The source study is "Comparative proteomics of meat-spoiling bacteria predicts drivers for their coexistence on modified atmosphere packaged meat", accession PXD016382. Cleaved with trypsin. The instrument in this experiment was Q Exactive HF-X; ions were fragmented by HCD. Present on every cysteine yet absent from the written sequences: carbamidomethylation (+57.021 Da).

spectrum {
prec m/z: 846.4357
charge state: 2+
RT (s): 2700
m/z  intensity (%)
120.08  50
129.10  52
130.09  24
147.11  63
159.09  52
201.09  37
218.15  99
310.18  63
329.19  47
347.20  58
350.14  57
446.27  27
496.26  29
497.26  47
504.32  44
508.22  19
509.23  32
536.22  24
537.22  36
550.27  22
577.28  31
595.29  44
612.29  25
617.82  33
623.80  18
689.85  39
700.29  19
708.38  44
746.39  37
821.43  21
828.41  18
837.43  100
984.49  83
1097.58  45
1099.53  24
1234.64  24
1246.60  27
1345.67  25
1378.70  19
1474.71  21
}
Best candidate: EALGSHIYNNFVEAK (very strong)
PTMs: none
Elemental formula: C76H114N20O24
Monoisotopic mass: 1690.8315 Da
Bond coverage: 11 of 14
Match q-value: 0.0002
Protein: Glutamine synthetase (glnA, A0AAW9JX88)
Location: 407-421
Protein's organism: Carnobacterium maltaromaticum
Stretches of unproven order: E1-A2, G4-S5
Annotation:
mz,ion
120.08,F immonium
129.10,y1-H2O
130.09,y1-NH3
147.11,y1
201.09,b2
218.15,y2
329.19,y3-H2O
347.20,y3
446.27,y4
550.27,b10++
577.28,b6-H2O
595.29,b6
617.82,y10++
623.80,b11++
689.85,y12++
708.38,b7
746.39,y13++
821.43,y7
837.43,prec-H2O++
984.49,y8
1097.58,y9
1099.53,b10
1234.64,y10
1246.60,b11
1345.67,b12
1378.70,y12
1474.71,b13